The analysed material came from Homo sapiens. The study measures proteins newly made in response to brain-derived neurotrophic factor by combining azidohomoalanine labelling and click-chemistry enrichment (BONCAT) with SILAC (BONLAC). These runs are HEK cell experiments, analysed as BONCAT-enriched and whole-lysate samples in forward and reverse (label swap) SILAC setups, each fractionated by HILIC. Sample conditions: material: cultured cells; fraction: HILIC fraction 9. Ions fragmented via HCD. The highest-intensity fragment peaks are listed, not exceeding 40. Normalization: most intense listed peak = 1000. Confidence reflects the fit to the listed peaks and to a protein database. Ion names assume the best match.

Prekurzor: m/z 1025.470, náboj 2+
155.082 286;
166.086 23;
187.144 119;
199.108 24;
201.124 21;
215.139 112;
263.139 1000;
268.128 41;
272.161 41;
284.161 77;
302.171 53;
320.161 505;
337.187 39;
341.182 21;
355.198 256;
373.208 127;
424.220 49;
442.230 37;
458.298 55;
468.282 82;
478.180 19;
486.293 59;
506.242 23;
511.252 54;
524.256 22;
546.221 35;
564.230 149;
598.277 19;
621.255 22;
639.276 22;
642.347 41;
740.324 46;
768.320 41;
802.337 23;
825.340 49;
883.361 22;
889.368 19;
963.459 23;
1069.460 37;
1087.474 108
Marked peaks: int. GP = 155.082, y1 = 166.086, a2 = 187.144, int. PT = 199.108, int. LS = 201.124, b2 = 215.139, y2 = 263.139, int. LSA = 272.161, b3-H2O = 284.161, b3 = 302.171, y3 = 320.161, b4-H2O = 355.198, b4 = 373.208, a5 = 458.298, b5-H2O = 468.282, b5 = 486.293, y5 = 524.256, int. PTSYD = 564.230, int. PTSYDG = 621.255, y6 = 639.276, b7-H2O = 642.347, y7 = 802.337, y8 = 889.368, b10 = 963.459, y10-H2O = 1069.460, y10 = 1087.474
Matches:
- TLSAISSSTDPTSYDGFGPF - 99%
Modifications: none
Formula: C91H132N20O34
Calculated mass: 2048.9215 Da
Cleavages seen: 12 of 19
Observed mass: 2048.925 Da